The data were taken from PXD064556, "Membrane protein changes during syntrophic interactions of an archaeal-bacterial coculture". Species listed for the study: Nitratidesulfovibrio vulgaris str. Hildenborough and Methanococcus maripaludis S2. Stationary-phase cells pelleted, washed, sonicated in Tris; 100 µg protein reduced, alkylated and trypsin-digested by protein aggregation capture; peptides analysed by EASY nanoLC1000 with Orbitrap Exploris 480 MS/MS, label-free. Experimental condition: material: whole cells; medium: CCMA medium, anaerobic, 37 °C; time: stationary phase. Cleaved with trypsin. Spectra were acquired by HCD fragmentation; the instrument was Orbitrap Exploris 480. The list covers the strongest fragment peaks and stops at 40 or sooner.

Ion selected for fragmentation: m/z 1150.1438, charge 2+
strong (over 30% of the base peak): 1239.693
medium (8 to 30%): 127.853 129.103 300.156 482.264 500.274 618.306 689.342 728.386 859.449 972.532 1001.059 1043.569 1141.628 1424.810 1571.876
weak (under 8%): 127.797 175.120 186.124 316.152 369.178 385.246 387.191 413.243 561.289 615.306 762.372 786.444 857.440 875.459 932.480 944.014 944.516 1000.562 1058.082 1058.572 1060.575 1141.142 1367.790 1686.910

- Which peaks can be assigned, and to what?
  175.120 y1
186.124 int GK
300.156 b3
316.152 int DLS
385.246 a4
387.191 int ADLS
413.243 b4
482.264 b5-H2O
500.274 b5
561.289 y5
618.306 y6
689.342 y7
728.386 b7
786.444 y16^2+
857.440 b8-H2O
859.449 y9
875.459 b8
932.480 b9
944.014 y19^2+
944.516 y19^2+ 13C
972.532 y10
1000.562 y20^2+
1001.059 y20^2+ 13C
1043.569 y11
1058.082 y21^2+
1060.575 b10
1141.142 parent-H2O^2+
1141.628 parent-NH3^2+
1239.693 y13
1367.790 y14
1424.810 y15
1571.876 y16
1686.910 y17

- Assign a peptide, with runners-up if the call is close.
  #1 IADLSLDFGKPVALGIAGPGMTR: 90%

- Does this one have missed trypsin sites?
  Missed sites: 0.